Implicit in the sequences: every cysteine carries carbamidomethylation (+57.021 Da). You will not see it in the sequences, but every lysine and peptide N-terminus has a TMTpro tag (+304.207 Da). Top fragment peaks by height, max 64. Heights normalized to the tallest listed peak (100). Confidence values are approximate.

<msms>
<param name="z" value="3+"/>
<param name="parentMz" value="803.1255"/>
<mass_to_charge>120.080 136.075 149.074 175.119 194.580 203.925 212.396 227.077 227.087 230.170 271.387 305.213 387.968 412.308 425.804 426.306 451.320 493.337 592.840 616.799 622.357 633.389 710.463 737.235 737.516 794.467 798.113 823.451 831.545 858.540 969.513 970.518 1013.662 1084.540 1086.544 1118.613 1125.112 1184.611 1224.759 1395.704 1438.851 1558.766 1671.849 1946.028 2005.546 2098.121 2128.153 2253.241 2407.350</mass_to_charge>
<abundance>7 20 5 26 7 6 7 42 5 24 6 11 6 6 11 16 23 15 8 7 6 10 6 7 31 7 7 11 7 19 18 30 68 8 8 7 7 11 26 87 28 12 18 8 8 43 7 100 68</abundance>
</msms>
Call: KLYPNVDFYSGIVQR
Conf.: 99%
Alternative assignments: none in contention
PTMs: only the fixed ones; Calculated mass: 2406.3557 Da; Explained intensity: 35%; Backbone bonds with an ion: 7 of 14; Measured neutral mass: 2406.355 Da
What each peak is: 1013.662 = b(3), 2407.350 = precursor, 737.516 = b(1), 1438.851 = b(7), 175.119 = y(1), 1224.759 = b(5), 136.075 = imm. Y, 969.513 = y(8), 425.804 = b(2)(2+), 305.213 = intact tag, 1084.540 = y(9), 120.080 = imm. F

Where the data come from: Proteolysis was carried out with trypsin. Mass spectrometer used: Orbitrap Exploris 480. The peak lists were processed by MaxQuant, which moves fragments of known charge to their 1+ m/z.